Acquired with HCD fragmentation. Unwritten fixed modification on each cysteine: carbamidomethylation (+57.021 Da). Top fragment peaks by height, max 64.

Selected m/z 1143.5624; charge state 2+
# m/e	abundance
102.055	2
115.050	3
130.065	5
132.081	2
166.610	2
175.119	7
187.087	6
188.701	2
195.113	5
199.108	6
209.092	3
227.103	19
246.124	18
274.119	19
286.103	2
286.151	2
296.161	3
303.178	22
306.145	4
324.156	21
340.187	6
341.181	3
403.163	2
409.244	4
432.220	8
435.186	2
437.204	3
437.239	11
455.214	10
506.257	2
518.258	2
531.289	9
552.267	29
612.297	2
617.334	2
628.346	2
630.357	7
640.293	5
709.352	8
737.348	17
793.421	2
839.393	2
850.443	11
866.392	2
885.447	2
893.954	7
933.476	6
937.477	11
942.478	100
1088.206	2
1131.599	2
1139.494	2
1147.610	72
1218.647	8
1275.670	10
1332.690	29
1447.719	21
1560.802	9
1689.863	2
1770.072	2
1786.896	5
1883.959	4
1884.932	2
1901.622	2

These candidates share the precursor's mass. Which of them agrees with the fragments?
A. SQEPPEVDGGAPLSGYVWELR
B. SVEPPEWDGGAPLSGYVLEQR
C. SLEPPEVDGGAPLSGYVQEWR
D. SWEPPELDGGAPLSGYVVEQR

Option D: SWEPPELDGGAPLSGYVVEQR.

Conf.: confident, 99%
Identified fragments:
* 102.055 = immonium E
* 115.050 = internal-GG
* 175.119 = y1
* 195.113 = internal-PP
* 199.108 = internal-EP-CO
* 209.092 = internal-EP-H2O
* 227.103 = internal-EP
* 246.124 = a2
* 274.119 = b2
* 286.151 = y2-NH3
* 303.178 = y2
* 306.145 = internal-EPP-H2O
* 324.156 = internal-EPP
* 340.187 = internal-PEL
* 403.163 = b3
* 432.220 = y3
* 437.239 = internal-PPEL
* 455.214 = internal-PELD
* 518.258 = internal-PLSGY
* 531.289 = y4
* 552.267 = internal-PPELD
* 617.334 = internal-PLSGYV
* 630.357 = y5
* 793.421 = y6
* 839.393 = b7
* 850.443 = y7
* 885.447 = y17-NH3++
* 893.954 = y17++
* 933.476 = y18-H2O++
* 937.477 = y8
* 942.478 = y18++
* 1139.494 = b11
* 1147.610 = y10
* 1218.647 = y11
* 1275.670 = y12
* 1332.690 = y13
* 1447.719 = y14
* 1560.802 = y15
* 1786.896 = y17
* 1883.959 = y18